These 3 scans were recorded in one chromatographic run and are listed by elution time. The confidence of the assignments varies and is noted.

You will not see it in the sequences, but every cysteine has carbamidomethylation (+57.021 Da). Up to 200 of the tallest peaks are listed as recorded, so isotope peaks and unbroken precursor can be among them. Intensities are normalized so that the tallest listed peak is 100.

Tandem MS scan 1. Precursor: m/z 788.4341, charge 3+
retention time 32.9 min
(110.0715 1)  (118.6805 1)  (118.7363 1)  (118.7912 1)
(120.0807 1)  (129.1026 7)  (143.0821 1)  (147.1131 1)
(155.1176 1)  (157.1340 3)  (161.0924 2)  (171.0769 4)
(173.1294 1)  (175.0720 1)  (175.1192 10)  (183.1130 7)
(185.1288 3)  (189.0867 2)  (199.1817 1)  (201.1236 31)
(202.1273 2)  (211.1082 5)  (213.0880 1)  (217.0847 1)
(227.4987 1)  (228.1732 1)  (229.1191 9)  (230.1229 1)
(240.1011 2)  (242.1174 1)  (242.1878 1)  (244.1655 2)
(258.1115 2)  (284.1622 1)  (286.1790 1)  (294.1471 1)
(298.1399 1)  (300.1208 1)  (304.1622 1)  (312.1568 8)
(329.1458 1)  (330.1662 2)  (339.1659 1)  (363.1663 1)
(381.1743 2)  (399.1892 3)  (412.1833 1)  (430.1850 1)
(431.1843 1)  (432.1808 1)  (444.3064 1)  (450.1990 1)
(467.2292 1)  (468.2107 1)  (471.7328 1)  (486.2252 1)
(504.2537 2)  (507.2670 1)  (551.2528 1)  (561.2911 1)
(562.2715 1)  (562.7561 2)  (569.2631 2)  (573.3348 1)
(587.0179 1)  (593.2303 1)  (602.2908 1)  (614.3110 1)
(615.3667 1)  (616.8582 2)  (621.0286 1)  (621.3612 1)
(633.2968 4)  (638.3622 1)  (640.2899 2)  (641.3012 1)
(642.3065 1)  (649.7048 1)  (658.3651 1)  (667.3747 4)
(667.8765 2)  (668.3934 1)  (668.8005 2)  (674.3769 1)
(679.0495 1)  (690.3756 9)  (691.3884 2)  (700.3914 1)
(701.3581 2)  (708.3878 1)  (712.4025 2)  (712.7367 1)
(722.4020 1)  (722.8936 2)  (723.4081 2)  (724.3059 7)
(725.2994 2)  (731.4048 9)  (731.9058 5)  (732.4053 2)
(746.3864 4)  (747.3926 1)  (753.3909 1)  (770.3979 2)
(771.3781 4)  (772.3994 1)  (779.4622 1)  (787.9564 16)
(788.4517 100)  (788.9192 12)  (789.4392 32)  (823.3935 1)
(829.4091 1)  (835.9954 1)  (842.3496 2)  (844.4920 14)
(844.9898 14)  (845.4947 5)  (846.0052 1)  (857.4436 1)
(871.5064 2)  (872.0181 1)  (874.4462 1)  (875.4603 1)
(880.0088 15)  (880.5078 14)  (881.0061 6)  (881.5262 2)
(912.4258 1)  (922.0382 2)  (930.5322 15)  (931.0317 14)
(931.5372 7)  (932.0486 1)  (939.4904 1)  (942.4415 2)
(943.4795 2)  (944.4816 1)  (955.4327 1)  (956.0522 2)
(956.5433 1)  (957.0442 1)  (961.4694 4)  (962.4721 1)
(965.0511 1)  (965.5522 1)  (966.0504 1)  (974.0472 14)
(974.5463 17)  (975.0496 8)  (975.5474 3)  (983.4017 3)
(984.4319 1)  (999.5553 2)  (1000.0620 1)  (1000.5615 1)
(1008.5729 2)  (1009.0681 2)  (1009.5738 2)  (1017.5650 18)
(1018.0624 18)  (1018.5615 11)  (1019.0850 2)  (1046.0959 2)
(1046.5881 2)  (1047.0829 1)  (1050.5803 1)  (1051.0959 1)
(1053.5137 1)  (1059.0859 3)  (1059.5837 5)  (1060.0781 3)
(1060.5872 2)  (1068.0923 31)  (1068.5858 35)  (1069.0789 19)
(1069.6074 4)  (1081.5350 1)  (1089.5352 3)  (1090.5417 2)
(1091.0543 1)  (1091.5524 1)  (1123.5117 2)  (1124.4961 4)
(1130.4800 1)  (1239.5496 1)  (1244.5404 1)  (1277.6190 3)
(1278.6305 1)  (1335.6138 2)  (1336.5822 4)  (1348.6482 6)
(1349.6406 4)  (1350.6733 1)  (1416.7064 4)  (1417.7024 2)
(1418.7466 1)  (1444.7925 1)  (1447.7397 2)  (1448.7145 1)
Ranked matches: {"EVTSSTALIQTSKTEITELRR": "99%"}
Formula: C99H175N29O37
Explained intensity: 50%
Organism: Bos taurus
Peak labels: 157.1340 (internal-AL-CO), 161.0924 (internal-TS-CO), 171.0769 (internal-TS-H2O), 175.0720 (internal-SS), 175.1192 (y1), 185.1288 (internal-AL), 189.0867 (internal-TS), 201.1236 (a2), 202.1273 (a2 13C), 211.1082 (b2-H2O), 229.1191 (b2), 230.1229 (b2 13C), 286.1790 (internal-TAL), 312.1568 (b3-H2O), 330.1662 (b3), 399.1892 (b4-H2O), 444.3064 (y3), 486.2252 (b5-H2O), 573.3348 (y9²⁺), 616.8582 (y10²⁺), 658.3651 (y11-H2O²⁺), 667.3747 (y11²⁺), 667.8765 (y11²⁺ 13C), 722.4020 (y12-H2O²⁺), 722.8936 (y12-NH3²⁺), 731.4048 (y12²⁺), 731.9058 (y12²⁺ 13C), 732.4053 (y12²⁺ 13C2), 771.3781 (b8-H2O), 844.4920 (y14²⁺), 844.9898 (y14²⁺ 13C), 845.4947 (y14²⁺ 13C2), 871.5064 (y15-NH3²⁺), 880.0088 (y15²⁺), 880.5078 (y15²⁺ 13C), 881.0061 (y15²⁺ 13C2), 930.5322 (y16²⁺), 931.0317 (y16²⁺ 13C), 931.5372 (y16²⁺ 13C2), 965.0511 (y17-H2O²⁺), 965.5522 (y17-H2O²⁺ 13C), 966.0504 (y17-H2O²⁺ 13C2), 974.0472 (y17²⁺), 974.5463 (y17²⁺ 13C), 975.0496 (y17²⁺ 13C2), 975.5474 (y17²⁺ 13C3), 999.5553 (y8-H2O), 1000.5615 (y8-H2O 13C), 1008.5729 (y18-H2O²⁺), 1009.0681 (y18-H2O²⁺ 13C), 1009.5738 (y18-H2O²⁺ 13C2), 1017.5650 (y8), 1018.5615 (y8 13C), 1059.0859 (y19-H2O²⁺), 1059.5837 (y19-NH3²⁺), 1060.0781 (y19-NH3²⁺ 13C), 1060.5872 (y19-NH3²⁺ 13C2), 1068.0923 (y19²⁺), 1068.5858 (y19²⁺ 13C), 1069.0789 (y19²⁺ 13C2), 1444.7925 (y12-NH3)

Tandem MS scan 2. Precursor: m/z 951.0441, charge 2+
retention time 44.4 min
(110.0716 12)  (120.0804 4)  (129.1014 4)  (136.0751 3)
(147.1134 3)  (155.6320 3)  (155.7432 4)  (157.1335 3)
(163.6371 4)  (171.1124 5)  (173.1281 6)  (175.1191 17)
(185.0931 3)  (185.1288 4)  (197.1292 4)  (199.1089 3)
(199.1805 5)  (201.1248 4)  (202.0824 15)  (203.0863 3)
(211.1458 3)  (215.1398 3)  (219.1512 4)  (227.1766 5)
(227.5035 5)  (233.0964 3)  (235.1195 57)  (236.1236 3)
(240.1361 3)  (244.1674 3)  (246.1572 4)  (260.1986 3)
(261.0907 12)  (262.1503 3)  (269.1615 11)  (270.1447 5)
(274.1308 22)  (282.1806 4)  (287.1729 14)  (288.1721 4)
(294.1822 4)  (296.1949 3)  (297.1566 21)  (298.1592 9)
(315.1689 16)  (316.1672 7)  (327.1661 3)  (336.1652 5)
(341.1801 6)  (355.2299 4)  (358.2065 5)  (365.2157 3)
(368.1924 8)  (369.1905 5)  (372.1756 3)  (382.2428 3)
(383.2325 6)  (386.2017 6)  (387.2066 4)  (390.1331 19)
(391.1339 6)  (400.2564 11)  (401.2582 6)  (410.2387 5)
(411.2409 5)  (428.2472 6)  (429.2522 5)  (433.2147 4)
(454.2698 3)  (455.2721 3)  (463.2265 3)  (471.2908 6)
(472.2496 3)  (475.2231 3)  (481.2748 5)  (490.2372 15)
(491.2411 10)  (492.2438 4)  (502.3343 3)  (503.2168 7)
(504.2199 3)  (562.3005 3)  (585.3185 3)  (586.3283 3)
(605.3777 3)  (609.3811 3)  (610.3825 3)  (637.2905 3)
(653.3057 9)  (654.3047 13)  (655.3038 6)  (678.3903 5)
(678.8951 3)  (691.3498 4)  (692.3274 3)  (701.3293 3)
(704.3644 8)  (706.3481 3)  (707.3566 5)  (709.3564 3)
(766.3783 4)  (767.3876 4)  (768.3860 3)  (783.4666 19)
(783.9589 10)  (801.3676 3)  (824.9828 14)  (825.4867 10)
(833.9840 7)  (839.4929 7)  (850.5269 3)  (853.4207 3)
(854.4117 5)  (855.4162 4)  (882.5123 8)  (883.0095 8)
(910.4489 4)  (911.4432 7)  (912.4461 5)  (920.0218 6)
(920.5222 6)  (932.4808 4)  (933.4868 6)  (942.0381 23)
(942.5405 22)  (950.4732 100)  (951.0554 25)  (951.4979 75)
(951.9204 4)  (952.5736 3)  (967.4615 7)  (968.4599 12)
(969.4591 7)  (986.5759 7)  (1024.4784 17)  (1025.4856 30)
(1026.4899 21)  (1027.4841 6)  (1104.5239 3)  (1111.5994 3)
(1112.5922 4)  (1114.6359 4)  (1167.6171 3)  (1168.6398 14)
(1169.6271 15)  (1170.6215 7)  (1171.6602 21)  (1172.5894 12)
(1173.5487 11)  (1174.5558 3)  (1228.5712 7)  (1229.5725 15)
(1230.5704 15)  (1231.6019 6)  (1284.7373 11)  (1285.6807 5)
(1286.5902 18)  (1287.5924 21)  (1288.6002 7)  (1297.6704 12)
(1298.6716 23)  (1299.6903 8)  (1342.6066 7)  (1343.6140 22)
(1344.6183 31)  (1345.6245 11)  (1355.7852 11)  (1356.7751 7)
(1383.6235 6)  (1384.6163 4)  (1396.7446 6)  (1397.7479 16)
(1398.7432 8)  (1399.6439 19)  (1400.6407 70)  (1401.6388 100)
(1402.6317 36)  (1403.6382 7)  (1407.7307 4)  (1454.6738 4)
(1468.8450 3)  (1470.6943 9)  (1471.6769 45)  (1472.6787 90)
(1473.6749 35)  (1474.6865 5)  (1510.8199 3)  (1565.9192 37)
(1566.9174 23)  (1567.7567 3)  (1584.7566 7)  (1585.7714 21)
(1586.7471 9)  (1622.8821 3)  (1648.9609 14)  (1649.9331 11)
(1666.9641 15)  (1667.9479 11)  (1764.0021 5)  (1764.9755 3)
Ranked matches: {"HPTPLALGQFHTVTLLR": "99%"}
Formula: C88H141N25O22
Explained intensity: 19%
Organism: Bos taurus
Peak labels: 110.0716 (imm H), 120.0804 (imm F), 175.1191 (y1), 235.1195 (b2), 236.1236 (b2 13C), 282.1806 (internal-PLA), 336.1652 (b3), 433.2147 (b4), 502.3343 (y4), 586.3283 (y10²⁺), 678.3903 (y12²⁺), 678.8951 (y12²⁺ 13C), 783.4666 (y14²⁺), 824.9828 (y15-H2O²⁺), 825.4867 (y15-H2O²⁺ 13C), 833.9840 (y15²⁺), 882.5123 (y16²⁺), 883.0095 (y16²⁺ 13C), 942.0381 (parent-H2O²⁺), 942.5405 (parent-H2O²⁺ 13C), 986.5759 (y8), 1114.6359 (y9), 1171.6602 (y10), 1284.7373 (y11), 1355.7852 (y12), 1468.8450 (y13), 1565.9192 (y14), 1566.9174 (y14 13C), 1648.9609 (y15-H2O), 1649.9331 (y15-NH3), 1666.9641 (y15), 1764.0021 (y16)
Apparently also in the isolation window: GGSLLAGGGGFGGGSLYGGGGSR (2+), giving 202.0824 (b3), 262.1503 (y2), 315.1689 (b4), 428.2472 (b5), 490.2372 (y6), 853.4207 (y9), 967.4615 (y11), 1024.4784 (y12), 1228.5712 (y14), 1342.6066 (y16)

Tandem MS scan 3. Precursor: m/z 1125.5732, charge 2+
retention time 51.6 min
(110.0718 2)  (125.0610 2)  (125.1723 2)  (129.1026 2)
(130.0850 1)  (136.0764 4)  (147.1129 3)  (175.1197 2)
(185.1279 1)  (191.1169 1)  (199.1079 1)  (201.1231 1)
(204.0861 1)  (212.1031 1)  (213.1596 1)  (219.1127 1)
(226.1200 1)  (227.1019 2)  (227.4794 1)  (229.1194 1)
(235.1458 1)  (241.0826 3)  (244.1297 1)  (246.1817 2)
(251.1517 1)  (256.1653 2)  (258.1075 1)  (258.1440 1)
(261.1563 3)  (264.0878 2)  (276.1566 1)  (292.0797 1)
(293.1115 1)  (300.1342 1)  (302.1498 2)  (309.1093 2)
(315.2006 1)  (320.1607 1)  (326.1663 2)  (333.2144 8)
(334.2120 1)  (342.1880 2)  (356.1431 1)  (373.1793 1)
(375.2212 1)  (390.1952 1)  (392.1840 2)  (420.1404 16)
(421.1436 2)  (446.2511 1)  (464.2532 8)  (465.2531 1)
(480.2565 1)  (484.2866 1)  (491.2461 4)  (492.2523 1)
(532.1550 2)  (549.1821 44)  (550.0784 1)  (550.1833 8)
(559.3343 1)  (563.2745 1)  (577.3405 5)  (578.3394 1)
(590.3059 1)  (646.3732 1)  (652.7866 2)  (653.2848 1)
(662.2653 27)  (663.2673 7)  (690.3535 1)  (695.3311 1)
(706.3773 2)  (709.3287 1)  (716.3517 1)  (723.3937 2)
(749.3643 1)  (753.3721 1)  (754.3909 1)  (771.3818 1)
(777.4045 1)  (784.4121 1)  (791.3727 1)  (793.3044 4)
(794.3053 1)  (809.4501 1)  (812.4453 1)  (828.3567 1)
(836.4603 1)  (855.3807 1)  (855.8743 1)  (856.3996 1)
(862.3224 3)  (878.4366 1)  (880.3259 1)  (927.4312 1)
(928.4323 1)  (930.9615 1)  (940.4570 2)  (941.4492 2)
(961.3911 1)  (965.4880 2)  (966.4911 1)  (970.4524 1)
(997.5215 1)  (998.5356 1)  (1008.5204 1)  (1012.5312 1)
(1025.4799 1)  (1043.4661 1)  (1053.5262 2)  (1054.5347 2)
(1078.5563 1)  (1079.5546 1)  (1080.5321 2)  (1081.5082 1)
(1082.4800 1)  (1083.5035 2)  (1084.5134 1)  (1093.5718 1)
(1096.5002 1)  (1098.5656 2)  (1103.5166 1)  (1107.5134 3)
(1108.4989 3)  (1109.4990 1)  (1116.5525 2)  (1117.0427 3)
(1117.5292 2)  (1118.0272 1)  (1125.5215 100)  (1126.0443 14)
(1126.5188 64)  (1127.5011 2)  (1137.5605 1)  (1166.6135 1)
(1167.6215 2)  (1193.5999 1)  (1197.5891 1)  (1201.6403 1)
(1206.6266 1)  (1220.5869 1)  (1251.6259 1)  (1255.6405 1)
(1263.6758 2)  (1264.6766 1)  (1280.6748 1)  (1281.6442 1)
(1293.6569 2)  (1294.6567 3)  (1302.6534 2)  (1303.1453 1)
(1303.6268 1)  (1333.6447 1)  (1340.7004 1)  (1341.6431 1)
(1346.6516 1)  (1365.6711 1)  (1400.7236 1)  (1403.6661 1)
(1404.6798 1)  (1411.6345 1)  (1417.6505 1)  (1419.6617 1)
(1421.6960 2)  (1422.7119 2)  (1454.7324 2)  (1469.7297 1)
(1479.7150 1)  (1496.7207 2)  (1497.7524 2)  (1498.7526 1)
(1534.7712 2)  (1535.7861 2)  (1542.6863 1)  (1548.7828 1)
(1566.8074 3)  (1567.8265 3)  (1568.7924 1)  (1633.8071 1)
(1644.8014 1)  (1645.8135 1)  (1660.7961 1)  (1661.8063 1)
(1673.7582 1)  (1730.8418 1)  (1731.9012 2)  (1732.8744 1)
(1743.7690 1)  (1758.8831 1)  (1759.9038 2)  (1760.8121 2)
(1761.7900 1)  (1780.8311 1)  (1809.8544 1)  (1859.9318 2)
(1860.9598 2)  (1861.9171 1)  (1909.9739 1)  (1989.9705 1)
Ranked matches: {"AFTAPEVLQSQSLTSLSDVEK": "75%", "GQRPSVWELLNSEYVTENK as its M+1 isotope": "10%"}
The evidence is split between these peptides.
Peak labels (top candidate): 130.0850 (y1-NH3), 147.1129 (y1), 191.1169 (a2), 219.1127 (b2), 258.1440 (y2-H2O), 276.1566 (y2), 302.1498 (b3-H2O), 320.1607 (b3), 373.1793 (b4-H2O), 375.2212 (y3), 690.3535 (y6), 716.3517 (b7), 777.4045 (y7), 878.4366 (y8), 940.4570 (b9-NH3), 1078.5563 (y10), 1079.5546 (y10 13C), 1116.5525 (parent-H2O²⁺), 1206.6266 (y11), 1293.6569 (y12), 1294.6567 (y12 13C), 1403.6661 (y13-H2O), 1404.6798 (y13-NH3), 1421.6960 (y13), 1534.7712 (y14), 1535.7861 (y14 13C), 1859.9318 (y17)

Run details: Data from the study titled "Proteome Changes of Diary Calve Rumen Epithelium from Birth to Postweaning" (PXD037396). Sample: Bos taurus. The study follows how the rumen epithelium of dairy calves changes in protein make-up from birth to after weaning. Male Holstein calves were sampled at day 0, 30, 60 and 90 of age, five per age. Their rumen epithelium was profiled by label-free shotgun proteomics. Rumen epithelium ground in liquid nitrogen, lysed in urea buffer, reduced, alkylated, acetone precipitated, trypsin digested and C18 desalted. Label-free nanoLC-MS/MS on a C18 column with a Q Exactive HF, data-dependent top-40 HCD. Sample details: strain: Holstein; material: rumen epithelium. Proteolytic enzyme: trypsin. MS2 spectra: HCD, acquired on Q Exactive HF.